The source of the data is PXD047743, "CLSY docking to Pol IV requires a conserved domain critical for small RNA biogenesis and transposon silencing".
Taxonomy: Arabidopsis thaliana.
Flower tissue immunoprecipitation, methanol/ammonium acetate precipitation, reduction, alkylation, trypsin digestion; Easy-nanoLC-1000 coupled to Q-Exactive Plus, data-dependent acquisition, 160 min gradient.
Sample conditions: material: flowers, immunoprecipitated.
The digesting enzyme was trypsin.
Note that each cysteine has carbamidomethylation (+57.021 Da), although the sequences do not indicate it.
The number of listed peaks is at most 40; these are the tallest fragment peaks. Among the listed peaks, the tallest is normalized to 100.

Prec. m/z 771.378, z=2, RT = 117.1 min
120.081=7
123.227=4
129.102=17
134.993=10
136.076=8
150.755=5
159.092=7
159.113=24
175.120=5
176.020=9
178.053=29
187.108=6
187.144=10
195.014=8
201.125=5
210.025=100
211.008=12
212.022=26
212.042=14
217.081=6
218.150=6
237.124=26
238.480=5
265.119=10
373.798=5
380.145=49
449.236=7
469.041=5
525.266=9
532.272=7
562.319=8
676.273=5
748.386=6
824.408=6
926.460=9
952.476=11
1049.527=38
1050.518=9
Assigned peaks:
y4+: 449.24
y5+ +I: 562.32
y7+ +AD: 748.39
y9+ +GF: 952.48
y10+ +P: 1049.53
y10++: 525.27
b2+ +TY: 265.12
b3+ +D: 380.15
y1-H2O+: 129.10
a2+: 237.12
imm. F: 120.08
imm. Y: 136.08
First choice: TYDLPGFADINTSK, confident
Modified residues: none
Formula: C69H104N16O24
Intensity explained: 37%
Precursor neutral mass: 1540.741 Da
Order taken from the database: T1-Y2, G6-F7, A8-D9, N11-K14